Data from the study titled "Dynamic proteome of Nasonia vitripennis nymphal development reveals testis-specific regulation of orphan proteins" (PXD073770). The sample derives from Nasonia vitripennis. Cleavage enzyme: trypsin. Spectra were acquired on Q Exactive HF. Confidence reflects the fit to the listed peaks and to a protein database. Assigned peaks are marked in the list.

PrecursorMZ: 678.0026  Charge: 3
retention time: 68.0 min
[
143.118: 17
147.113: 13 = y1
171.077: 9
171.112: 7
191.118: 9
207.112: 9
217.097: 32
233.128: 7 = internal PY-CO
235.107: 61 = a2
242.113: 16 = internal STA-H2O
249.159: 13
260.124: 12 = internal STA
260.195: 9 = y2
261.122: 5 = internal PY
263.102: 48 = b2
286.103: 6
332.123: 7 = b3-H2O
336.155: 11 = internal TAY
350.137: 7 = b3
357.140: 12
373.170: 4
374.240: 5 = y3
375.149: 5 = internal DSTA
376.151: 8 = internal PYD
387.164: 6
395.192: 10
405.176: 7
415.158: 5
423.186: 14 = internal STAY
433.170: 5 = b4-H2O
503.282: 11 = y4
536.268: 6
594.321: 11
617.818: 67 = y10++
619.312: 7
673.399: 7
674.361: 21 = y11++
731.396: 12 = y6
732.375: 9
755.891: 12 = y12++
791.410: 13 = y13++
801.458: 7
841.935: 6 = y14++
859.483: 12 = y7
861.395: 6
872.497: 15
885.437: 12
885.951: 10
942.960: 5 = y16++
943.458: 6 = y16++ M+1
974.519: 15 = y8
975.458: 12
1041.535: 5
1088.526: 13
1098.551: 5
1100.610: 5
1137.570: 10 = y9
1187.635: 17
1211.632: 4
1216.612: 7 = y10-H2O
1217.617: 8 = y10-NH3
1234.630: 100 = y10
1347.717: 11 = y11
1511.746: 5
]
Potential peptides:
* FDSTAYLPYDKLDENIK [0.99]
Modifications: none | Chemical formula: C93H138N20O31 | Precursor mass error: +1.1 ppm | Explained intensity: 65% | Bonds covered: 15 of 16 | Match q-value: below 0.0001 | Protein match: Aconitate hydratase, mitochondrial (A0A7M7IW42) | Organism: Nasonia vitripennis | Precursor neutral mass: 2030.986 Da | Order not fixed by the main ion series: L12-D13